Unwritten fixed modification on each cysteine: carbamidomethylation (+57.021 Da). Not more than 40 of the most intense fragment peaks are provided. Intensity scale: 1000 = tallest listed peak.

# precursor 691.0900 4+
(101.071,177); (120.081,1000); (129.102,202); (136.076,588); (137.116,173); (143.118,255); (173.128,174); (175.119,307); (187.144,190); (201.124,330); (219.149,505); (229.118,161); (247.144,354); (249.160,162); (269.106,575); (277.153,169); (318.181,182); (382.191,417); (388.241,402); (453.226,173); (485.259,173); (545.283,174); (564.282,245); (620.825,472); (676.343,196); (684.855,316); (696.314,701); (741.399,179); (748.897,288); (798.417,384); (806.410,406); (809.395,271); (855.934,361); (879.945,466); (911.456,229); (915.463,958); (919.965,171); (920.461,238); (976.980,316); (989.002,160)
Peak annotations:
* 175.119 = y1 +R
* 388.241 = y3 +GR
* 564.282 = y9++
* 620.825 = y10++ +L
* 684.855 = y11++ +Q
* 741.399 = y12++ +L
* 798.417 = y13++ +N
* 855.934 = y14++ +D
* 919.965 = y15++ +Q
* 976.980 = y16++ +N
* 269.106 = b2 +MH
* 382.191 = b3 +I
* 453.226 = b4 +A
* 696.314 = b6 +QD
* 809.395 = b7 +I
* 485.259 = y4-H2O
* 676.343 = y11-NH3++
* 911.456 = y15-NH3++
* 201.124 = internal-DI-CO
* 229.118 = internal-DI
* 101.071 = imm(Q)
* 120.081 = imm(F)
* 136.076 = imm(Y)
* 920.461 = y15++ M+1
Candidate: MHIAQDINQDNLQLFLNSYN[Deamidated]GRR (90%); MHIAQDINQDNLQLFLN[Deamidated]SYNGRR (10%)
Mods: deamidation on N20
Chemical formula: C118H185N37O38S
Calculated monoisotopic mass: 2760.3402 Da
Matched intensity: 63%
Bonds covered: 14 of 22
Protein match: Protein NDRG3 (NDRG3, Q9UGV2)
Residues whose order the peaks leave open: M1-H2, Q5-D6, F15-N20, G21-R22

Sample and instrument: The sample comes from Homo sapiens. Sample details: material: prostate tissue, formalin-fixed paraffin-embedded; method: Super-SILAC spike-in standard, SAX fractionation, Q Exactive; extract: whole cell protein extract, FASP digest. The protease here was trypsin. Fragmentation technique: HCD.